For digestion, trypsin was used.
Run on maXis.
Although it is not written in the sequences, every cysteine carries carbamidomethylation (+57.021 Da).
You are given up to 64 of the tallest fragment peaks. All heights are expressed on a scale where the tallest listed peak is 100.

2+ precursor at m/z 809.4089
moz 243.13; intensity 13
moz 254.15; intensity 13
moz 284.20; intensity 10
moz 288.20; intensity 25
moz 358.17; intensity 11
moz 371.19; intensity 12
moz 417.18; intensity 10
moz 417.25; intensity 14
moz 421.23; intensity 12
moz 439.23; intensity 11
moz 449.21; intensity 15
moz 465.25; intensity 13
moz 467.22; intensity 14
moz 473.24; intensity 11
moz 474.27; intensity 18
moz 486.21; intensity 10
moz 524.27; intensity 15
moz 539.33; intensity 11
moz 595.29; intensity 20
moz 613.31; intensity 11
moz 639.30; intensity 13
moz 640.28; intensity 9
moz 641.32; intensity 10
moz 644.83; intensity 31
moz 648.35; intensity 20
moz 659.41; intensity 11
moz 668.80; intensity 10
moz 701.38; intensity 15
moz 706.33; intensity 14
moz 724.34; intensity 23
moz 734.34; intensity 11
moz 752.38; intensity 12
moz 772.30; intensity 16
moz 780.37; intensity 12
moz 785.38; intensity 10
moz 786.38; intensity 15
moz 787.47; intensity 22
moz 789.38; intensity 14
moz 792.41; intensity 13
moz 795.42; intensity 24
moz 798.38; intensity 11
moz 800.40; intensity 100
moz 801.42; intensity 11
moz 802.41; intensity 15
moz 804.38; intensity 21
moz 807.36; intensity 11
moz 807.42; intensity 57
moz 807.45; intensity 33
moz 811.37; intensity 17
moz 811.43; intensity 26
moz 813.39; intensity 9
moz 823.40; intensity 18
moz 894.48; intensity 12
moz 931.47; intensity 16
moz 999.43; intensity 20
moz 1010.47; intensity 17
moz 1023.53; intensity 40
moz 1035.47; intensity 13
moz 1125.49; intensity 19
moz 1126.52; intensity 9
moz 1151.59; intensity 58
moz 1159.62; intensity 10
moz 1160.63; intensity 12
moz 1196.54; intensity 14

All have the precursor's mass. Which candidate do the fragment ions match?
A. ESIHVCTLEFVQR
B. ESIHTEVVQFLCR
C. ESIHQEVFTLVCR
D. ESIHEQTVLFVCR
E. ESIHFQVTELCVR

Result: C, ESIHQEVFTLVCR.

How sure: confident
Matched peaks:
- b4-H2O, 449.21
- b4, 467.22
- b5, 595.29
- y10 2+, 644.83
- y5, 648.35
- y11 2+, 701.38
- y6, 795.42
- p-H2O 2+, 800.40
- b7, 823.40
- y7, 894.48
- y8, 1023.53
- y9, 1151.59